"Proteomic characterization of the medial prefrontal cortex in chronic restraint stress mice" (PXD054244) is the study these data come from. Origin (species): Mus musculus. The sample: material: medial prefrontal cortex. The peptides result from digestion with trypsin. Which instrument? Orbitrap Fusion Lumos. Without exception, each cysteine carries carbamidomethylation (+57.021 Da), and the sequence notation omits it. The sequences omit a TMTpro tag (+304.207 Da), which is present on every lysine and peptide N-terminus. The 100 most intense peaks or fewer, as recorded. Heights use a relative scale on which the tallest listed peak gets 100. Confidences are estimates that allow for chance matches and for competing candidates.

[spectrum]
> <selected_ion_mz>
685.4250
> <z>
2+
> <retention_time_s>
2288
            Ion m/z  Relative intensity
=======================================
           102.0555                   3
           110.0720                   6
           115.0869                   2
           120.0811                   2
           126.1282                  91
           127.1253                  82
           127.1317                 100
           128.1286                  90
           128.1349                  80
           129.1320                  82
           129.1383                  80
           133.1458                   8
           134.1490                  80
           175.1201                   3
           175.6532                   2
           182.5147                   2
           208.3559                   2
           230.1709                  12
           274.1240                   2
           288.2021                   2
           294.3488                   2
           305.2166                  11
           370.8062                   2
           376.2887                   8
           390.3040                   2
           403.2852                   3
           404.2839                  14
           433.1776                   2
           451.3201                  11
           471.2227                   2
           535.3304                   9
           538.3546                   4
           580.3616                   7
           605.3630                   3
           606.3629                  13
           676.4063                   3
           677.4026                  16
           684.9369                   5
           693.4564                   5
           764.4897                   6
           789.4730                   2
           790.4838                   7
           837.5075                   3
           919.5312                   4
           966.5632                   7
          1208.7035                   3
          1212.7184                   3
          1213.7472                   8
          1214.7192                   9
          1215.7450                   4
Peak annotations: y1 at 451.3201; y2 at 580.3616; y3 at 693.4564; y4 at 764.4897; y6 at 966.5632; b1 at 404.2839; b2 at 535.3304; b3 at 606.3629; b4 at 677.4026; b5 at 790.4838; b6 at 919.5312; a1 at 376.2887; parent-H2O++ at 676.4063; int(MAA) at 274.1240; immonium E at 102.0555; whole tag at 305.2166; tag reporter at 126.1282; tag reporter at 127.1253; tag reporter at 127.1317; tag reporter at 128.1286; tag reporter at 128.1349; tag reporter at 129.1320; tag reporter at 129.1383; tag reporter at 133.1458; tag reporter at 134.1490
Ranked matches:
#1 VMAAIEK, probability 99%
PTMs: only the fixed ones; Calculated mass: 1368.8296 Da; Precursor mass error: +4.3 ppm; Explained intensity: 90%; Residues the ladder does not order: none